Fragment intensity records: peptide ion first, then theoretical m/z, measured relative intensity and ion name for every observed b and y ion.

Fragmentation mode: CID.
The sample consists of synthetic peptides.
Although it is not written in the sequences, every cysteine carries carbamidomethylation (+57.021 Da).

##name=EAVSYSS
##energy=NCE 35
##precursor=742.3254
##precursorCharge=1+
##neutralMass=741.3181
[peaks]
- (300.16 6) = b3
- (356.15 7) = y3
- (387.19 16) = b4
- (443.18 31) = y4
- (542.25 24) = y5
- (550.25 100) = b5
- (637.28 78) = b6

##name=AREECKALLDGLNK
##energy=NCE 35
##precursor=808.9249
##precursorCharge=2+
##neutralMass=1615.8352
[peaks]
- (261.16 7) = y2
- (357.19 3) = b3
- (374.24 2) = y3
- (431.26 47) = y4
- (479.74 3) = b8^2
- (486.23 14) = b4
- (536.28 3) = b9^2
- (546.29 16) = y5
- (593.80 11) = b10^2
- (622.31 6) = b11^2
- (646.26 8) = b5
- (659.37 14) = y6
- (678.85 6) = b12^2
- (695.36 1) = y12^2
- (735.87 40) = b13^2
- (772.46 11) = y7
- (773.41 8) = y13^2
- (774.36 19) = b6
- (843.49 10) = y8
- (845.39 14) = b7
- (958.48 23) = b8
- (971.59 3) = y9
- (1071.56 28) = b9
- (1131.62 8) = y10
- (1186.59 100) = b10
- (1243.61 5) = b11
- (1260.66 3) = y11
- (1356.69 16) = b12
- (1389.70 3) = y12
- (1470.74 2) = b13

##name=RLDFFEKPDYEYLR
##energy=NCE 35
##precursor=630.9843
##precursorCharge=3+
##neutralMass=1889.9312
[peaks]
- (270.19 2) = b2
- (288.20 1) = y2
- (385.22 16) = b3
- (451.27 11) = y3
- (478.23 57) = y7^2
- (517.28 7) = b8^2
- (532.29 13) = b4
- (542.28 17) = y8^2
- (574.79 25) = b9^2
- (580.31 8) = y4
- (606.80 1) = y9^2
- (656.32 1) = b10^2
- (679.36 24) = b5
- (680.33 12) = y10^2
- (720.84 5) = b11^2
- (743.37 37) = y5
- (753.87 25) = y11^2
- (802.38 2) = b12^2
- (808.40 81) = b6
- (811.38 3) = y12^2
- (858.40 17) = y6
- (867.92 4) = y13^2
- (936.49 39) = b7
- (955.45 100) = y7
- (1083.55 2) = y8
- (1212.59 1) = y9

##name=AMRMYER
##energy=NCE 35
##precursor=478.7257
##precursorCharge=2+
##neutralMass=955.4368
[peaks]
- (175.12 51) = y1
- (203.08 5) = b2
- (304.16 6) = y2
- (359.19 14) = b3
- (377.69 11) = y5^2
- (443.21 7) = y6^2
- (467.22 15) = y3
- (490.23 4) = b4
- (598.27 46) = y4
- (653.29 20) = b5
- (754.37 14) = y5
- (782.33 100) = b6

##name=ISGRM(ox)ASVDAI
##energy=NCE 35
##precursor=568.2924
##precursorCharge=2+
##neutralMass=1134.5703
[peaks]
- (201.12 1) = b2
- (203.14 6) = y2
- (318.17 9) = y3
- (409.71 4) = b8^2
- (414.25 3) = b4
- (417.23 4) = y4
- (467.23 53) = b9^2
- (468.23 3) = y9^2
- (502.75 100) = b10^2
- (504.27 4) = y5
- (511.75 13) = y10^2
- (561.28 3) = b5
- (632.32 12) = b6
- (719.35 11) = b7
- (722.34 1) = y7
- (818.42 41) = b8
- (933.45 19) = b9
- (935.46 6) = y9
- (1004.48 10) = b10
- (1022.49 2) = y10

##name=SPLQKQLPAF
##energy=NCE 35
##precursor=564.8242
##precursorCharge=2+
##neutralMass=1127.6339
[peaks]
- (185.09 2) = b2
- (237.12 3) = y2
- (298.18 5) = b3
- (334.18 54) = y3
- (341.70 2) = b6^2
- (398.24 1) = b7^2
- (416.24 2) = y7^2
- (426.23 12) = b4
- (446.77 4) = b8^2
- (447.26 10) = y4
- (472.78 23) = y8^2
- (482.28 36) = b9^2
- (521.31 16) = y9^2
- (554.33 3) = b5
- (682.39 8) = b6
- (703.41 22) = y6
- (795.47 100) = b7
- (831.47 14) = y7
- (944.56 8) = y8
- (963.56 6) = b9